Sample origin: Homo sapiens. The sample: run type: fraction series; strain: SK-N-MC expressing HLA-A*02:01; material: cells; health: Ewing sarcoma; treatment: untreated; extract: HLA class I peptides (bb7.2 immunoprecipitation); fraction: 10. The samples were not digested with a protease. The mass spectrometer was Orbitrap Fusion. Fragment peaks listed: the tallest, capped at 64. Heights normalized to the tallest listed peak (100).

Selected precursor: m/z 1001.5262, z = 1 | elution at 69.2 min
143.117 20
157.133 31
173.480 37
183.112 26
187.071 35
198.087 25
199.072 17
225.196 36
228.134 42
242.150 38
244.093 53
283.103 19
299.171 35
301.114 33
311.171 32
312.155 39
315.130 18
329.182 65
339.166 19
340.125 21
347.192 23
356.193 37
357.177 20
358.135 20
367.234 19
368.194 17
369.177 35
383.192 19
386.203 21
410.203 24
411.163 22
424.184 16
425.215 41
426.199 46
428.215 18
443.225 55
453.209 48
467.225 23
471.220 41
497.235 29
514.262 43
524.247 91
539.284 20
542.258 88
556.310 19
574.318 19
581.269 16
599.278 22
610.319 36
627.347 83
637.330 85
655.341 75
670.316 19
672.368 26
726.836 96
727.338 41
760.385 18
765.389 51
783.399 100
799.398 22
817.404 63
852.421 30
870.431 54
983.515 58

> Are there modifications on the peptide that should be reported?
Modifications to report: none.

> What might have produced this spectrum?
ALGGEGGLQSL [confident]

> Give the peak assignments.
y3 = 347.192 | y6 = 574.318 | y8 = 760.385 | y9 = 817.404 | b3 = 242.150 | b4 = 299.171 | b5 = 428.215 | b7 = 542.258 | b8 = 655.341 | b9 = 783.399 | b10 = 870.431 | y3-H2O = 329.182 | y6-H2O = 556.310 | y9-H2O = 799.398 | b5-H2O = 410.203 | b6-H2O = 467.225 | b7-H2O = 524.247 | b8-H2O = 637.330 | b9-H2O = 765.389 | b10-H2O = 852.421 | a2 = 157.133 | a7 = 514.262 | a8 = 627.347 | prec-H2O = 983.515 | GE internal = 187.071 | LGG internal = 228.134 | GGE internal = 244.093 | GGEG internal = 301.114 | GGLQ internal = 356.193 | LGGE internal = 357.177 | GLQS internal = 386.203

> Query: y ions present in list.
y3, y6, y8 and y9.

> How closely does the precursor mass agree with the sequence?
Calc. m/z 1001.5262, error 0.0 ppm.

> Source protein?
Proteasomal ubiquitin receptor ADRM1 (ADRM1, Q16186), residues 149 to 159.